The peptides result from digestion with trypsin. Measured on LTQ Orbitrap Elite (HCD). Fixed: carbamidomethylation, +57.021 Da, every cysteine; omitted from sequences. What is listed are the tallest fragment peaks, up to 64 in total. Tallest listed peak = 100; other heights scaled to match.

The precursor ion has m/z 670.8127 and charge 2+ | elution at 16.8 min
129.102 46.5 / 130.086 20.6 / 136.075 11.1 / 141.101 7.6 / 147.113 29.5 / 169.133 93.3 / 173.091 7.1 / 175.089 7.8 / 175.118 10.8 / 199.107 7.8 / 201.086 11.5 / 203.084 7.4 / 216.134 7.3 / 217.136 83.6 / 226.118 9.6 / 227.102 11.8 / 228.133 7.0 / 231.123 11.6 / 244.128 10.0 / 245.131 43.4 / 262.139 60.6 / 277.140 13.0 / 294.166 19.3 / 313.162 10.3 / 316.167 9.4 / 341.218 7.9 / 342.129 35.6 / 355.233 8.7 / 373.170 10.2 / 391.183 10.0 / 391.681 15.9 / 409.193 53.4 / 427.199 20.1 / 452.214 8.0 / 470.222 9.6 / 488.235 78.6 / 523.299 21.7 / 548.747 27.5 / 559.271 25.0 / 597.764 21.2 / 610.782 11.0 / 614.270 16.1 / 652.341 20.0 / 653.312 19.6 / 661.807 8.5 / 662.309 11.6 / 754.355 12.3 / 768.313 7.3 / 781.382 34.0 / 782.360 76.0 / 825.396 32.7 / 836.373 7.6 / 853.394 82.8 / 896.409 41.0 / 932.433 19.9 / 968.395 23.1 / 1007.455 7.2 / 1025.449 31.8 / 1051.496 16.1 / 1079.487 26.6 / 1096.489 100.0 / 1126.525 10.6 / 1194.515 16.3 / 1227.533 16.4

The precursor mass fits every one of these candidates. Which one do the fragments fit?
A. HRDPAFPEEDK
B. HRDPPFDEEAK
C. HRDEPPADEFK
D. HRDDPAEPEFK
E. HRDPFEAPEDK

E, peptide HRDPFEAPEDK. b and y ions with a match: 9 for A, 6 for B, 6 for C, 6 for D and 16 for E.

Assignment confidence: near certain
Annotated peaks: b7 at 853.394, y4 at 488.235, b6 at 782.360, y2 at 262.139, b3 at 409.193, y1-H2O at 129.102, internal PED at 342.129, a7 at 825.396, y1 at 147.113, b9 at 1079.487, y5 at 559.271, b10²⁺ at 597.764, y1-NH3 at 130.086, b7²⁺ at 427.199, y8 at 932.433, b5 at 653.312, b2 at 294.166, b10 at 1194.515, a9 at 1051.496, b6²⁺ at 391.681, b2-NH3 at 277.140, internal PE at 227.102, prec-H2O²⁺+i at 662.309, internal EA at 201.086, y3-H2O at 373.170, y3 at 391.183, y2-H2O at 244.128, y4-H2O at 470.222, prec-H2O²⁺ at 661.807, internal PE-CO at 199.107, b7-NH3 at 836.373, internal EA-CO at 173.091